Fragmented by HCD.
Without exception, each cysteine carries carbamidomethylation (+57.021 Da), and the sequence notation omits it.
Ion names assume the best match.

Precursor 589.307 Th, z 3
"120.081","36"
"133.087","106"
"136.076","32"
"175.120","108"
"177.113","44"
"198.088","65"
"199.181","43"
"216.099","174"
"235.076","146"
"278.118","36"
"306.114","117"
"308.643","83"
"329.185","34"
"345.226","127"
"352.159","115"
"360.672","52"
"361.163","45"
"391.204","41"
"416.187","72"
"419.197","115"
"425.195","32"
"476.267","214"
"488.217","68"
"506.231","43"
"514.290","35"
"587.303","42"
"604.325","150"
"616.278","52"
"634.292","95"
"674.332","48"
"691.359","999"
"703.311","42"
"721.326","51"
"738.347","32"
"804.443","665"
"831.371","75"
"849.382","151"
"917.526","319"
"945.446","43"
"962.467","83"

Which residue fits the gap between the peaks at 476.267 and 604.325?
The separation is 128.058, consistent with glutamine (Q) at residue mass 128.059.

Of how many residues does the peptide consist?
The peptide is 16 residues long.

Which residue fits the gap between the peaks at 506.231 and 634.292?
They sit 128.061 apart, and that matches glutamine (Q) (residue mass 128.059).

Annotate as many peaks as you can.
175.120 y(1) | 198.088 internal SQ-H2O | 216.099 internal SQ | 235.076 b(2) | 278.118 a(3) | 306.114 b(3) | 329.185 internal LSQ | 345.226 y(3) | 391.204 a(4) | 419.197 b(4) | 476.267 y(4) | 488.217 b(5)-H2O | 506.231 b(5) | 514.290 y(9)-H2O(2+) | 587.303 y(5)-NH3 | 604.325 y(5) | 616.278 b(6)-H2O | 634.292 b(6) | 674.332 y(6)-NH3 | 691.359 y(6) | 703.311 b(7)-H2O | 721.326 b(7) | 804.443 y(7) | 831.371 b(8)-H2O | 849.382 b(8) | 917.526 y(8) | 945.446 b(9)-NH3 | 962.467 b(9)

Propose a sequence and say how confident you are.
M(ox)SALSQSQLISQMGIR
Probability: 0.99

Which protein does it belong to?
TOX high mobility group box family member 2 (TOX2, Q96NM4), residues 177 to 192.